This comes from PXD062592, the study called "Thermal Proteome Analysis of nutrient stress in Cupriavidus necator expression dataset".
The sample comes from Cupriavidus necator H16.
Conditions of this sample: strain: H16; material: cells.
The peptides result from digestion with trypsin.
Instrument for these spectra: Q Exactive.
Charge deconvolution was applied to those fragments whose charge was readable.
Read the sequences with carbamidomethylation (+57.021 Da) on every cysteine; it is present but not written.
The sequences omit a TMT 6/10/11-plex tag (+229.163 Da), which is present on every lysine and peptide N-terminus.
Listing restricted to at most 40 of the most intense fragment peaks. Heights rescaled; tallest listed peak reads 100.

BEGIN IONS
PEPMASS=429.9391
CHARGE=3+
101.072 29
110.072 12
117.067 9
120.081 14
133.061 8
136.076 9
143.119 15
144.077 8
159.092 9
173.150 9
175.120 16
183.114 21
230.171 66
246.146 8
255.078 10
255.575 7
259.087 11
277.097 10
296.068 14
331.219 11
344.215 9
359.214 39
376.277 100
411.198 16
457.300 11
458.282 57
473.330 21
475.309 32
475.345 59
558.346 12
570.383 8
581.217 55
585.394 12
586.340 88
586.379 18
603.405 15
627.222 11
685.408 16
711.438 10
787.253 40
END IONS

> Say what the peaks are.
y1 +K 376.28 | y2 +V 475.35 | y3 +Q 603.41 | b1 +E 359.21 | b2 +V 458.28 | b3 +Q 586.34 | b4 +V 685.41 | y3-H2O 585.39 | y3-NH3 586.38 | a1 331.22 | a3 558.35 | immonium Q 101.07 | cleaved tag 230.17

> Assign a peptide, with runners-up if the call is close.
EVQVQVK (very strong)

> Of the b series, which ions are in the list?
b1, b2, b3 and b4.